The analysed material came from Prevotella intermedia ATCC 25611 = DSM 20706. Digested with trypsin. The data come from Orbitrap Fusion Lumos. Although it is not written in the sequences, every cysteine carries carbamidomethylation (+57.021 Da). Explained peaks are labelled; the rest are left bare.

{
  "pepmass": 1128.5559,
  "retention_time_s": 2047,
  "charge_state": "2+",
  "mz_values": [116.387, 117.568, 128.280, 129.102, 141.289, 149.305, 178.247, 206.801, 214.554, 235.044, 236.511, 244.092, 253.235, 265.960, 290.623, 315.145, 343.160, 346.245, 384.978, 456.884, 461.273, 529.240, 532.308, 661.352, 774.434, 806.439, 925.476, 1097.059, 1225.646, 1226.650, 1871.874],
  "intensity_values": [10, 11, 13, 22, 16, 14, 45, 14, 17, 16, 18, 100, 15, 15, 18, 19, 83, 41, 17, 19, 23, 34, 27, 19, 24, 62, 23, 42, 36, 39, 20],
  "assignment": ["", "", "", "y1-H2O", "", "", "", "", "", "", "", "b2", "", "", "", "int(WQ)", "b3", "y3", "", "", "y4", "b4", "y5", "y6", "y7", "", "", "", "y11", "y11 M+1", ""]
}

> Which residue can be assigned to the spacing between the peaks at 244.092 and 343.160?
They sit 99.068 apart, and that matches valine (V) (residue mass 99.068).

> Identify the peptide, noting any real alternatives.
DQVWQQM(+15.99)VTNHVLEADAKK
Confidence in the match: 99%